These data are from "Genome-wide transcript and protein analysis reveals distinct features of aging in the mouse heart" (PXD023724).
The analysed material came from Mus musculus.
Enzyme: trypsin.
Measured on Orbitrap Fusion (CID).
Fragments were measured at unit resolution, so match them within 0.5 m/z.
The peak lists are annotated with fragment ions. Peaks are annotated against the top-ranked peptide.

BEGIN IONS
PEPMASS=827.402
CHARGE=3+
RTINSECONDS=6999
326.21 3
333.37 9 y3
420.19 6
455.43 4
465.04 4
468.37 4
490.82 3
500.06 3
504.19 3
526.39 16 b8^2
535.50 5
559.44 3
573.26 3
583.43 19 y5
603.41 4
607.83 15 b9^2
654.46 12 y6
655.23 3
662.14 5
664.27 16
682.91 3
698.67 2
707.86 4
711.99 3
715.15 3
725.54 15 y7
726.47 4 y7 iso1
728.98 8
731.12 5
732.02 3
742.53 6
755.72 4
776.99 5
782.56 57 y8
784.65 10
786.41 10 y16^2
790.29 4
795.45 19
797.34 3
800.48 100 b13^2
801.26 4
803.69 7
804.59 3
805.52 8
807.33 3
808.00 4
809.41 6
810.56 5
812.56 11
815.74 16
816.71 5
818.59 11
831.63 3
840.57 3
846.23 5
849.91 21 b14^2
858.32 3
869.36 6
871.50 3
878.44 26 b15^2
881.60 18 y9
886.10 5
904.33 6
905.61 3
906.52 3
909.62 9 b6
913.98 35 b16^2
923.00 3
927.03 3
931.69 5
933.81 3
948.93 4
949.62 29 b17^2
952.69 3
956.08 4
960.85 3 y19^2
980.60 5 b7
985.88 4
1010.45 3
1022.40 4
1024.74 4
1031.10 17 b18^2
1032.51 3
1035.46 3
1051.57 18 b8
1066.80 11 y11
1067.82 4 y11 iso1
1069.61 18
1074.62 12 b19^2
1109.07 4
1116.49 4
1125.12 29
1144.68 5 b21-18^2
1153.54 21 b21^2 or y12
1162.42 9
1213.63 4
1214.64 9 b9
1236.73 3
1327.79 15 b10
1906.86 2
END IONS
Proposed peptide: (+229.16)-EDSGQYAAYISNAVGAAYSSAR (confidence 0.99)
PTMs: a TMT 6/10/11-plex tag on the N-terminus
Formula: C104[13C]4H163N28[15N]O38
Bond coverage: 14 of 21
From protein: Obscurin (Obscn, A2AAJ9)
Location: 6275-6296
Organism: Mus musculus
Measured neutral mass: 2479.184 Da